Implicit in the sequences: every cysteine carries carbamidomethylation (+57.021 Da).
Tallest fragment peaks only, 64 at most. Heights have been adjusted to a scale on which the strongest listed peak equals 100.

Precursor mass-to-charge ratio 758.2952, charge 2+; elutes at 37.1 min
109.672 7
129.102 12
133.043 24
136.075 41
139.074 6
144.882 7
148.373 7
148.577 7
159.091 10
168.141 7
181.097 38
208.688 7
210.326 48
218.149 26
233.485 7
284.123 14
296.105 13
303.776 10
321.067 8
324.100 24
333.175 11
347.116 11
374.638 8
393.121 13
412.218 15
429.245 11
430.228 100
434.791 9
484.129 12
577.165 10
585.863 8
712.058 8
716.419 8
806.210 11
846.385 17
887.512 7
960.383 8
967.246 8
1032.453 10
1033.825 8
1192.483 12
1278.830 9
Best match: YCCWDDSVPN(deam)AK
ID confidence: confident, 99%
Close rivals: none
Chemical formula: C64H90N16O23S2
Calculated mass: 1514.5806 Da
Precursor mass error: -3.1 ppm
Share of listed intensity explained: 58%
Precursor neutral mass: 1514.576 Da
Stretches of unproven order: Y1-C2, D5-V8, A11-K12
Interpreted peaks: 129.102 is y(1)-H2O, 133.043 is immonium C(cam), 136.075 is immonium Y, 159.091 is immonium W, 218.149 is y(2), 284.123 is PN(deam)A internal, 296.105 is a(2), 321.067 is CC internal, 324.100 is b(2), 333.175 is y(3), 347.116 is CW internal, 412.218 is y(4)-H2O, 430.228 is y(4), 484.129 is b(3), 577.165 is CWDD internal, 846.385 is y(8), 1032.453 is y(9), 1192.483 is y(10)

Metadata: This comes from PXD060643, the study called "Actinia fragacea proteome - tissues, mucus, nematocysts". Sample source (organism): Actinia fragacea. Proteins were digested with trypsin. Spectra were recorded on Q Exactive HF using HCD fragmentation.